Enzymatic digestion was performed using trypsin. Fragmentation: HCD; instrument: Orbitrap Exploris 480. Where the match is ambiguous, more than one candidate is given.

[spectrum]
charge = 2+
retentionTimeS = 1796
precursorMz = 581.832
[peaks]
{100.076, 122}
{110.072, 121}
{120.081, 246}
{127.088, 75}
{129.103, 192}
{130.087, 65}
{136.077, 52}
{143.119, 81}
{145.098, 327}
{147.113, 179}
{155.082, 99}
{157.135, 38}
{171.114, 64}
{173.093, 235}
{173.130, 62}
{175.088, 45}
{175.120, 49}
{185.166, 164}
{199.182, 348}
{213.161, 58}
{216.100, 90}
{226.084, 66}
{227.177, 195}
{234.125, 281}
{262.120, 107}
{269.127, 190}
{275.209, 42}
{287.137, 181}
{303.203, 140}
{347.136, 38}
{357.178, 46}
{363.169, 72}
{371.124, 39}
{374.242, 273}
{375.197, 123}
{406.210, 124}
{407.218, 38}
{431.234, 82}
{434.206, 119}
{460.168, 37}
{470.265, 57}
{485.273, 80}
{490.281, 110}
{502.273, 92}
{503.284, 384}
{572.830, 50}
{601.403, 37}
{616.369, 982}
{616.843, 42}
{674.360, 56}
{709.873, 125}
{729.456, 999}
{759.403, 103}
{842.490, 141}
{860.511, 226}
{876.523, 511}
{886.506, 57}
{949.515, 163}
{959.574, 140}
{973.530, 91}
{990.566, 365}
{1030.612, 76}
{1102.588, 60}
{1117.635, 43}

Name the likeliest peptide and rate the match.
1. ATNFLIEAGVK [very high, 99%]

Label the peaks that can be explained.
y1 +K: 147.113
y3 +GV: 303.203
y4 +A: 374.242
y5 +E: 503.284
y6 +I: 616.369
y7 +L: 729.456
y8 +F: 876.523
y9 +N: 990.566
b2 +AT: 173.093
b3 +N: 287.137
b4 +F: 434.206
y1-H2O: 129.103
y1-NH3: 130.087
y5-H2O: 485.273
b2-H2O: 155.082
b3-H2O: 269.127
a2: 145.098
a4: 406.210
prec-H2O 2+: 572.830
int(TN): 216.100
int(NF-CO): 234.125
int(NF): 262.120
int(EAGV): 357.178
int(TNF): 363.169
imm. F: 120.081
Another precursor seems to contribute: ILVADDSAVMQNVLKK, 3+, precursor 582.00. Ions: b2 227.177, y2 275.209, y5 601.403, y7 860.511, y8 959.574, y9 1030.612